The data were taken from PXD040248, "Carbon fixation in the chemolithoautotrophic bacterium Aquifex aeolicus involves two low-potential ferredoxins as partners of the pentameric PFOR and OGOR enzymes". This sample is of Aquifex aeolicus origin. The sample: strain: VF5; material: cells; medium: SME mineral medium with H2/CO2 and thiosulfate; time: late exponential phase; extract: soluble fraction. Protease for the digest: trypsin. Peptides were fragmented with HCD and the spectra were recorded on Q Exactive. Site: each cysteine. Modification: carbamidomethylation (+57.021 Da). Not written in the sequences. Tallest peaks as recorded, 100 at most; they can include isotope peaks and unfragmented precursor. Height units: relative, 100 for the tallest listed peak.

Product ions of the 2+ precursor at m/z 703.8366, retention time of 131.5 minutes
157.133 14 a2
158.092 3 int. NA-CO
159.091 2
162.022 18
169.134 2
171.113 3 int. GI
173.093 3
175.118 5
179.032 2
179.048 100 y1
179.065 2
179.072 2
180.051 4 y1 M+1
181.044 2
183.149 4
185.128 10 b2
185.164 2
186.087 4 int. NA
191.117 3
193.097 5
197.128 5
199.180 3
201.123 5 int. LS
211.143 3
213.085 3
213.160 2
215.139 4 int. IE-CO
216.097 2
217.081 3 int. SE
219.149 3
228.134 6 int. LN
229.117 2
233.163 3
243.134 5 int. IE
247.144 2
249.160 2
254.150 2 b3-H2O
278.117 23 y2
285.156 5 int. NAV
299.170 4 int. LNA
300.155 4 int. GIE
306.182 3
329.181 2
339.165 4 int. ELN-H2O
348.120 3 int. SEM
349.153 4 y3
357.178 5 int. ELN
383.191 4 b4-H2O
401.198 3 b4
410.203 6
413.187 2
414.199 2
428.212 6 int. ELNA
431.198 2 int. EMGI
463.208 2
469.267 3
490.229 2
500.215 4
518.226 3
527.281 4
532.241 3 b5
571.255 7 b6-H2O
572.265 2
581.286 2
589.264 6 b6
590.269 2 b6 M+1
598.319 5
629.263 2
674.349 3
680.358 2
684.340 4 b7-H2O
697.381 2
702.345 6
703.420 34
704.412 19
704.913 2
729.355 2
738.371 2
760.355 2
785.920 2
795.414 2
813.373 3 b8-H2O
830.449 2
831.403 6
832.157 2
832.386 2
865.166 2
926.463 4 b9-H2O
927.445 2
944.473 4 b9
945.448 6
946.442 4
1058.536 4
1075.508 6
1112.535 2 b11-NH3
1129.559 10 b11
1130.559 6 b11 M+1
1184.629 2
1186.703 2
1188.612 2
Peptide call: ALSEMGIELNAVC
ID confidence: 99%
Elemental formula: C58H99N15O21S2
Calculated mass: 1405.6581 Da
Explained intensity: 53%
Bond coverage: 8 of 12
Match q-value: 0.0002
Source protein: Isoleucine--tRNA ligase (ileS, O66651)
Species: Aquifex aeolicus
Precursor neutral mass: 1405.659 Da